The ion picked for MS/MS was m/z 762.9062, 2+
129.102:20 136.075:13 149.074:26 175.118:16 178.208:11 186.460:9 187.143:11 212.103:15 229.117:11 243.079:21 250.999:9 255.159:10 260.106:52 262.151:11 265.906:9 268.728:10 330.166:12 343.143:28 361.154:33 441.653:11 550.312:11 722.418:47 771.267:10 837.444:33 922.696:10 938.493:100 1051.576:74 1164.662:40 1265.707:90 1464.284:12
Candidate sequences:
#1 MQTLITDLLAYSR (secure)
PTMs: none
Molecular formula: C67H113N17O21S
Calculated mass: 1523.8018 Da
Precursor error: -2.6 ppm
Matched intensity: 76%
Bonds covered: 8 of 12
From protein: histidine kinase (Fjoh_3355, A5FEK5)
Location: 223-235
Neutral mass: 1523.798 Da
Ions assigned: 175.118 is y1; 262.151 is y2; 722.418 is y6; 837.444 is y7; 938.493 is y8; 1051.576 is y9; 1164.662 is y10; 1265.707 is y11; 260.106 is b2; 361.154 is b3; 243.079 is b2-NH3; 343.143 is b3-H2O; 229.117 is int. DL; 330.166 is int. ITD; 136.075 is imm. Y

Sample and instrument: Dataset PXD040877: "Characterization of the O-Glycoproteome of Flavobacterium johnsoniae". The biological source of the sample is Flavobacterium johnsoniae UW101. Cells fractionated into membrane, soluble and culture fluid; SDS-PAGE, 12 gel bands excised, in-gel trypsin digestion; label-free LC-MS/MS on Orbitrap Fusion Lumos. The protease here was trypsin. Tandem mass spectra were obtained on Orbitrap Fusion Lumos.